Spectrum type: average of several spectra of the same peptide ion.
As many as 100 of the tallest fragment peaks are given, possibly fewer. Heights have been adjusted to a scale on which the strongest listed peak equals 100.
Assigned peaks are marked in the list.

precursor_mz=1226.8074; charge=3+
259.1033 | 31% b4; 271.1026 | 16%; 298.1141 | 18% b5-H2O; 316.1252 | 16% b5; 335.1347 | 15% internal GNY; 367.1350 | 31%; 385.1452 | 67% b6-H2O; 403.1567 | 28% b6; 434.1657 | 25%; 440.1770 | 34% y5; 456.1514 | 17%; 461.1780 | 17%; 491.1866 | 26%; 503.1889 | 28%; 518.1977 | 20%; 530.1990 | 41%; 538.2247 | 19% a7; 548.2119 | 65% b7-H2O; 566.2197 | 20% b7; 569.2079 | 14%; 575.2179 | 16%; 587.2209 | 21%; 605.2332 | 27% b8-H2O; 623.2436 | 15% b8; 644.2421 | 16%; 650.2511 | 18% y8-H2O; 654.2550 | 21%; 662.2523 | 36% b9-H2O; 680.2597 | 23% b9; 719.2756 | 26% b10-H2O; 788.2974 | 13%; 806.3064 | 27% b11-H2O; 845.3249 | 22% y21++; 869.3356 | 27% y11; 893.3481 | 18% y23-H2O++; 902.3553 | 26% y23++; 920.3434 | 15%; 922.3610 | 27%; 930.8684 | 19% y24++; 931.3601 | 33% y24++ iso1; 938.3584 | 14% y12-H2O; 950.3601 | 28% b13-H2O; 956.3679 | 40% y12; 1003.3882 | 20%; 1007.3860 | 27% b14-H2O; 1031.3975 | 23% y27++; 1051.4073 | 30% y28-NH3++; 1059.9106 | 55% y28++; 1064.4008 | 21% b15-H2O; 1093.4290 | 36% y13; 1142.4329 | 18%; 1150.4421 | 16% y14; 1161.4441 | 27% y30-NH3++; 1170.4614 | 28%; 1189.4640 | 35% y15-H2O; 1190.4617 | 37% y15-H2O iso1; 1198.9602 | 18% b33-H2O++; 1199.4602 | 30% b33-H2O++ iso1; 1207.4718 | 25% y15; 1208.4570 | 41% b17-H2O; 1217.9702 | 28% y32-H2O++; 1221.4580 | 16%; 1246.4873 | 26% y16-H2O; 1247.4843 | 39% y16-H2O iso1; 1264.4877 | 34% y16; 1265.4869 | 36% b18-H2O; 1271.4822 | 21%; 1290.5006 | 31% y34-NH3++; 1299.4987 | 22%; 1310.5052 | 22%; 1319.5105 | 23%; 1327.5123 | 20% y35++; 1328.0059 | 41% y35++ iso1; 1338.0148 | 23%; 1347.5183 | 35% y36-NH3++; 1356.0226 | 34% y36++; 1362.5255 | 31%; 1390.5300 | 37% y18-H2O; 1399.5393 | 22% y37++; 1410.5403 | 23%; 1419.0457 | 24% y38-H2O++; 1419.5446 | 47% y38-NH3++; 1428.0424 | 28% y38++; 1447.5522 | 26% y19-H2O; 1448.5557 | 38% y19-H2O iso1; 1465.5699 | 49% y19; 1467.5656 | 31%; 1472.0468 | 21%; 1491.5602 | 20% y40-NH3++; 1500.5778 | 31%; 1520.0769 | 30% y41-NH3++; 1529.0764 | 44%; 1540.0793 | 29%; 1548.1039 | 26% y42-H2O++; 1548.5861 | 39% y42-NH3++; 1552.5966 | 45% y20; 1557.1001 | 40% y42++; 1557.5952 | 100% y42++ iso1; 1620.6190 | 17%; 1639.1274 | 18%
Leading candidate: GGSGGSYGGGSGSGGGSGGGYGGGSGGGHSGGSGGGHSGGSGGNYGGGS (confidence 0.99)
Modifications: none
Chemical formula: C140H200N54O65
Theoretical neutral mass: 3677.4005 Da
Bonds covered: 24 of 48
Residues whose order the peaks leave open: G1-G4, G10-S11, G15-Y21, G23-S25, G31-S33, G39-N44, Y45-S49

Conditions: The sample derives from Homo sapiens. MS/MS fragmentation: HCD.